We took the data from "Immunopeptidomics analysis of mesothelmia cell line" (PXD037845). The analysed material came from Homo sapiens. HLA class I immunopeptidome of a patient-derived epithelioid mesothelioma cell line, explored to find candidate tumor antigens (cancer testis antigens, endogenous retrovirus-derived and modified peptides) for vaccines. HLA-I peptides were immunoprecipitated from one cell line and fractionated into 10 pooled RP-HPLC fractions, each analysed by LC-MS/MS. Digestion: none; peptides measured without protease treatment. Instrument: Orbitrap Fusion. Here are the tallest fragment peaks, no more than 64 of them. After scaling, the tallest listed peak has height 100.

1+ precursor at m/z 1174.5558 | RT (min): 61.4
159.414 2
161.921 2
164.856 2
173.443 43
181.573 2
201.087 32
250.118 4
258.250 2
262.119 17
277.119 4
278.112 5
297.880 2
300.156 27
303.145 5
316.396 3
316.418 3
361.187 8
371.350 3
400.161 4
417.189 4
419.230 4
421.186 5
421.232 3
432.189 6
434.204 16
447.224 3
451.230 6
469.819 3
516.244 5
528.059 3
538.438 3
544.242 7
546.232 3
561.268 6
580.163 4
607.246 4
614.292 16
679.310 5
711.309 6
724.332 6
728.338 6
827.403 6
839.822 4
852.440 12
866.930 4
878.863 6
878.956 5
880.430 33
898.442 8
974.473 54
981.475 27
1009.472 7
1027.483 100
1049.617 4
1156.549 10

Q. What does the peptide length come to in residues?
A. 9 residues long.

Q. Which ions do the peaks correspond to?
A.
| m/z | ion |
|---|---|
| 201.087 | b2 |
| 277.119 | y2-H2O |
| 300.156 | b3 |
| 361.187 | internal VFN |
| 419.230 | a4 |
| 447.224 | b4 |
| 451.230 | y3 |
| 544.242 | b5-NH3 |
| 561.268 | b5 |
| 614.292 | y4 |
| 711.309 | y5-NH3 |
| 724.332 | b6 |
| 728.338 | y5 |
| 852.440 | a7 |
| 880.430 | b7 |
| 974.473 | y7 |
| 981.475 | a8 |
| 1009.472 | b8 |
| 1156.549 | precursor-H2O |

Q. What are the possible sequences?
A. AEVFNYREF (99%)